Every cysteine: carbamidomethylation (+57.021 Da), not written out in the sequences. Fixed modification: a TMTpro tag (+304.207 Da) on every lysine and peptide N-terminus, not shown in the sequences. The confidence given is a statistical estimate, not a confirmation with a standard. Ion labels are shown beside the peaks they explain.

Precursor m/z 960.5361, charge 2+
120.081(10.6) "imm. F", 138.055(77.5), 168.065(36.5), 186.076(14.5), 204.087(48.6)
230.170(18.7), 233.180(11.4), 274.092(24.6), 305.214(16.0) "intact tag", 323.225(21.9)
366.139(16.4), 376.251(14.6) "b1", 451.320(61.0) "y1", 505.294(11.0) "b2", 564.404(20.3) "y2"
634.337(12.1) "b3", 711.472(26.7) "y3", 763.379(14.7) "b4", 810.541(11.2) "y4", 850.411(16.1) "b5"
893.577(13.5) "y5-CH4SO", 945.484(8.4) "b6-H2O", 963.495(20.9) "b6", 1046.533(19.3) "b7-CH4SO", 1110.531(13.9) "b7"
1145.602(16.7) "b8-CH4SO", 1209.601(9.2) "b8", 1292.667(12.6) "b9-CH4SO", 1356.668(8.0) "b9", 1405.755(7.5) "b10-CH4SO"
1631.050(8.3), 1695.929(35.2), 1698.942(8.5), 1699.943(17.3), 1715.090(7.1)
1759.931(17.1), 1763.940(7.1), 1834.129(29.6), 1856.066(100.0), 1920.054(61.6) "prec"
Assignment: AEEESLM[+15.9949]VFIK
Confidence: confident, 99%
Modified residues: oxidation on M7
Chemical formula: C74[13C]14H144N14[15N]4O26S
Calculated monoisotopic mass: 1919.0571 Da
Error: +0.3 ppm
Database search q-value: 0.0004
From protein: Solute carrier organic anion transporter family member (SLCO2A1, A0A9F5MTN2)
Residues: 134-144
Protein's organism: Python bivittatus
Order not fixed by the main ion series: none

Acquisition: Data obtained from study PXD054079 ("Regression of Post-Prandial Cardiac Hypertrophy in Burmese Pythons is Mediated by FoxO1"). Taxonomy: Python bivittatus. Sample conditions: material: heart ventricle tissue; mixed: pooled feeding timepoints (TMT multiplex). The protease used was trypsin. The experiment used Q Exactive HF-X as its mass spectrometer. The peak lists were processed by MaxQuant, which moves fragments of known charge to their 1+ m/z.